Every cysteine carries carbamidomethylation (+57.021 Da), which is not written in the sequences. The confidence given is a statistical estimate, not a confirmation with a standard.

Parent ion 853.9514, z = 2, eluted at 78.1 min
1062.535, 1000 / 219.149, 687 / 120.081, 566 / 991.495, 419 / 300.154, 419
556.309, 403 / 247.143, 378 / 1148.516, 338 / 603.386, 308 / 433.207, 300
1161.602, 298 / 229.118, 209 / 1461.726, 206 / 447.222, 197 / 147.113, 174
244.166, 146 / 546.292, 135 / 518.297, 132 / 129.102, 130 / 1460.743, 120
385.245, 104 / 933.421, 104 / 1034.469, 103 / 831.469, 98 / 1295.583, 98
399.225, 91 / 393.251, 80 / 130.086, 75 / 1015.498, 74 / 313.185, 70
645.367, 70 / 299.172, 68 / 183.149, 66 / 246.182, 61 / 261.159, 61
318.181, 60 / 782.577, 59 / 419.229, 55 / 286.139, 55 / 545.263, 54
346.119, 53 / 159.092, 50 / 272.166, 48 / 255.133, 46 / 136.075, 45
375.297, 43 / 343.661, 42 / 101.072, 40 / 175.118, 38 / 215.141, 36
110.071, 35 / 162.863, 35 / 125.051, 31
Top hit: FVADLVACNNPIFVK, 0.99
Formula: C79H123N19O21S
Calculated mass: 1705.8862 Da
Matched intensity: 72%
Cleavages seen: 11 of 14
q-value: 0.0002
Measured neutral mass: 1705.888 Da
Ions assigned: y9 (1062.54) | a2 (219.15) | imm. F (120.08) | y8 (991.50) | int(ADL) (300.15) | b2 (247.14) | y5 (603.39) | b4 (433.21) | y10 (1161.60) | int(DL) (229.12) | b13 (1461.73) | y1 (147.11) | b5 (546.29) | a5 (518.30) | y1-H2O (129.10) | y13 (1460.74) | y7 (831.47) | int(VADL) (399.23) | y3 (393.25) | y1-NH3 (130.09) | b6 (645.37) | y2 (246.18) | int(IF) (261.16) | b3 (318.18) | int(VAD) (286.14) | int(ACN) (346.12)

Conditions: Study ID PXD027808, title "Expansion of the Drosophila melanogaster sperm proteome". Sample organism: Drosophila melanogaster. Recorded for this sample: strain: w1118; material: sperm from seminal vesicles; time: 7 days old; medium: cornmeal medium. The digestion used trypsin. Spectra were acquired on Q Exactive.